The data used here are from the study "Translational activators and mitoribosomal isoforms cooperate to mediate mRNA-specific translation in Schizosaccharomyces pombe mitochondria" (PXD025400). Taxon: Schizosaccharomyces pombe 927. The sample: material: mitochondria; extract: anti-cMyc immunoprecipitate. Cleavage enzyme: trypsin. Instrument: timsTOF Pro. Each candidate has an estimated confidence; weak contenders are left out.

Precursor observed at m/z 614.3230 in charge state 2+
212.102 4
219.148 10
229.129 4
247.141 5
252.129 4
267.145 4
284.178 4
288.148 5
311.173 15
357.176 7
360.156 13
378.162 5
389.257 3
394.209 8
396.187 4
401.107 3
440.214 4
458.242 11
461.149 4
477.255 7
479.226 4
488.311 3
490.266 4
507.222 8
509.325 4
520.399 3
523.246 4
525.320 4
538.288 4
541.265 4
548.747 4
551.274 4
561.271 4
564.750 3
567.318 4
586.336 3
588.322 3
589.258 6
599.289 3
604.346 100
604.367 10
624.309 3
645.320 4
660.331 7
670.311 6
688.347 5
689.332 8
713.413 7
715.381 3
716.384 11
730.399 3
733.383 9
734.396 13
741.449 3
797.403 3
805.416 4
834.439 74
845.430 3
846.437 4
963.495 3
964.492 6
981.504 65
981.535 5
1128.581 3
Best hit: VFFTEPNVFK [confident]
Modified residues: none; Calculated monoisotopic mass: 1226.6336 Da; Precursor mass error: -1.7 ppm; Share of listed intensity explained: 60%; Cleavages seen: 5 of 9; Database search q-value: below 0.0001; Protein match: Sorting nexin mvp1 (mvp1, O14120); Position in protein: 390-399; Taxon: Schizosaccharomyces pombe; Neutral mass: 1226.631 Da
Peak labels: 604.346 -> y5, 834.439 -> y7, 981.504 -> y8, 311.173 -> int. PNV, 458.242 -> int. PNVF, 219.148 -> a2, 733.383 -> y6, 394.209 -> b3, 477.255 -> b4-18, 964.492 -> y8-17, 247.141 -> b2, 490.266 -> y4-17, 440.214 -> int. EPNV, 212.102 -> int. PN, 624.309 -> b5, 963.495 -> y8-18, 715.381 -> y6-18, 1128.581 -> y9